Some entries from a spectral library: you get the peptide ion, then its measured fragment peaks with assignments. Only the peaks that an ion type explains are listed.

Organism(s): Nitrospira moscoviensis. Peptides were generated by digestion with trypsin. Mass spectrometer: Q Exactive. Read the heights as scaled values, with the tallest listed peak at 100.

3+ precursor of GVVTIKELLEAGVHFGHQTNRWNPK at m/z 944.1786
197.129,15% "internal TI-H2O"
201.124,47% "internal VT"
215.140,20% "internal TI"
226.155,17% "y2-H2O+"
240.134,26% "internal KE-H2O"
242.187,24% "internal IK"
243.133,16% "internal EL"
244.165,42% "y2+"
256.166,55% "b3+"
258.146,13% "internal KE"
339.203,100% "b4-H2O+"
353.221,29% "internal IKE-H2O"
357.215,72% "b4+"
358.214,21% "y3+"
371.231,23% "internal IKE"
452.288,22% "b5-H2O+"
470.303,15% "b5+"
727.441,18% "b7+"
761.378,23% "y12++"
839.426,13% "y14++"
840.523,15% "b8+"
874.943,20% "y15++"
915.483,25% "y7+"
939.463,17% "y16++"
996.006,21% "y17++"
996.511,36% "y17++ isotope"
1026.517,12% "y8-NH3+"
1043.542,26% "y8+"
1052.549,25% "y18++"
1108.052,13% "y19-H2O++"
1117.068,45% "y19++"
1172.600,21% "y20-NH3++"
1180.604,19% "y9+"
1181.112,42% "y20++"
1181.613,66% "y20++ isotope"
1237.625,62% "y10+"
1288.174,18% "y22++"
1384.688,27% "y11+"
1521.744,30% "y12+"
Reliability: 99%

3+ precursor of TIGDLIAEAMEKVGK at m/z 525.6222
129.103,25% "y1-H2O+"
143.118,6% "internal IG-CO"
147.113,2% "y1+"
157.134,4% "internal IA-CO"
171.113,2% "internal IG"
173.093,3% "internal AE-CO"
185.129,4% "internal IA"
187.145,100% "a2+"
197.127,2% "b2-H2O+"
199.181,4% "internal LI-CO"
201.087,5% "internal AE"
203.086,2% "internal AM"
204.134,7% "y2+"
215.140,9% "b2+"
227.177,2% "internal LI"
240.136,7% "internal EK-H2O"
258.146,8% "internal EK"
272.127,3% "internal AEA"
286.140,29% "internal IGD"
303.205,6% "y3+"
332.129,3% "internal EAM"
387.187,2% "b4+"
399.225,3% "internal IGDL"
431.299,4% "y4+"
482.262,3% "b5-H2O+"
488.258,3% "internal MEKV"
560.346,3% "y5+"
691.384,5% "y6+"
762.425,6% "y7+"
891.465,6% "y8+"
962.504,13% "y9+"
Reliability: 99%

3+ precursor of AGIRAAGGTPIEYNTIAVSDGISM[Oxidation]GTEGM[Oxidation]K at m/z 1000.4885
211.144,15% "internal PI"
216.099,24% "internal NT"
278.115,18% "internal YN"
287.173,9% "y3-CH4SO+"
340.188,38% "internal PIE"
351.170,31% "y3+"
361.150,23% "internal YNT-H2O"
379.162,17% "internal YNT"
416.214,10% "y4-CH4SO+"
417.733,11% "b10-H2O++"
469.289,9% "b5+"
480.213,15% "y4+"
503.254,9% "internal PIEY"
540.327,14% "b6+"
547.801,12% "b12++"
574.286,18% "y6-CH4SO+"
597.351,8% "b7+"
617.292,9% "internal PIEYN"
638.282,25% "y6+"
654.374,9% "b8+"
727.422,15% "a9+"
727.876,32% "b15-H2O++"
736.880,20% "b15++"
755.417,89% "b9+"
784.424,9% "b16-H2O++"
785.315,11% "y7+"
808.348,40% "y8-CH4SO+"
872.349,43% "y8+"
937.563,15% "a11+"
965.554,49% "b11+"
1042.456,21% "y10+"
1066.595,10% "a12+"
1094.600,100% "b12+"
1157.475,11% "y11+"
1180.517,43% "y12-CH4SO+"
1244.519,31% "y12+"
1257.660,32% "b13+"
1279.589,16% "y13-CH4SO+"
1343.583,16% "y13+"
1371.695,16% "b14+"
1414.633,24% "y14+"
1454.736,11% "b15-H2O+"
1463.700,9% "y15-CH4SO+"
1472.756,11% "b15+"
1585.839,10% "b16+"
Reliability: 99%